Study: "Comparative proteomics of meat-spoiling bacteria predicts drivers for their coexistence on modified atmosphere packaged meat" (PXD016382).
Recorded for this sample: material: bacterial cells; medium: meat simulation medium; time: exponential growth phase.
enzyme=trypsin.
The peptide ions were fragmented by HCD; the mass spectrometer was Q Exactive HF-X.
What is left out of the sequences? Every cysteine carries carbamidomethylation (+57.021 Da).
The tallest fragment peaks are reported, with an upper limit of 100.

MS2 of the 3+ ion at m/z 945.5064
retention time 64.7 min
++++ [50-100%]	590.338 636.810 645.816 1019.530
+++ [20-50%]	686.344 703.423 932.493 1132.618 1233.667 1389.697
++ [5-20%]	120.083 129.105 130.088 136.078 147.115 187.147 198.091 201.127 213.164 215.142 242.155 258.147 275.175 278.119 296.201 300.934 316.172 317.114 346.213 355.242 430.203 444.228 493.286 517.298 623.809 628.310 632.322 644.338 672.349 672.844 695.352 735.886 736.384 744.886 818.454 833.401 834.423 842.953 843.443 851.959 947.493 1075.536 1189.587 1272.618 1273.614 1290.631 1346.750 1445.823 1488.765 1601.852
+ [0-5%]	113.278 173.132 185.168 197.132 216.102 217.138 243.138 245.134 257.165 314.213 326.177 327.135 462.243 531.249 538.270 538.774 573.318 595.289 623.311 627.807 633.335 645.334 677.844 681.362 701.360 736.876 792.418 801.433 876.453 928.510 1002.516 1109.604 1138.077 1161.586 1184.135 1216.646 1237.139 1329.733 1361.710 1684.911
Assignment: RFNVDGGSLENTVVLTISNDLPFAQK
Posterior probability: 0.99
Other contenders: none found
Mods: none
Backbone bonds with an ion: 19 of 25
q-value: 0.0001
What each peak is: {"y1": 147.115, "y2": 275.175, "y3": 346.213, "y4": 493.286, "y5": 590.338, "y6": 703.423, "y7": 818.454, "y8": 932.493, "y9": 1019.530, "y10": 1132.618, "y11": 1233.667, "y12": 1346.750, "y13": 1445.823, "b4": 517.298, "b5": 632.322, "b8": 833.401, "b10": 1075.536, "b10++": 538.270, "b11": 1189.587, "b11++": 595.289, "b12": 1290.631, "b12++": 645.816, "b13": 1389.697, "b13++": 695.352, "b14": 1488.765, "b14++": 744.886, "b15": 1601.852, "b15++": 801.433, "b16++": 851.959, "y1-H2O": 129.105, "y1-NH3": 130.088, "y2-H2O": 257.165, "y2-NH3": 258.147, "y5-NH3": 573.318, "y11-NH3": 1216.646, "y12-NH3": 1329.733, "b12-H2O": 1272.618, "b12-H2O++": 636.810, "b13-H2O++": 686.344, "b14-H2O++": 735.886, "b15-H2O++": 792.418, "b16-H2O++": 842.953, "b16-NH3++": 843.443, "a11": 1161.586, "internal SL-CO": 173.132, "internal VL-CO": 185.168, "internal LT-CO": 187.147, "internal LT-H2O": 197.132, "internal NT-H2O": 198.091, "internal SL": 201.127, "internal VL": 213.164, "internal LT": 215.142, "internal NT": 216.102, "internal PF-CO": 217.138, "internal LE": 243.138, "internal PF": 245.134, "internal VLT-H2O": 296.201, "internal VLT": 314.213, "internal PFA": 316.172, "internal SND": 317.114, "internal DLP": 326.177, "internal ISND": 430.203, "internal PFAQ": 444.228, "imm. F": 120.083, "b10++ iso1": 538.774, "b14-H2O++ iso1": 736.384, "b12-H2O iso1": 1273.614}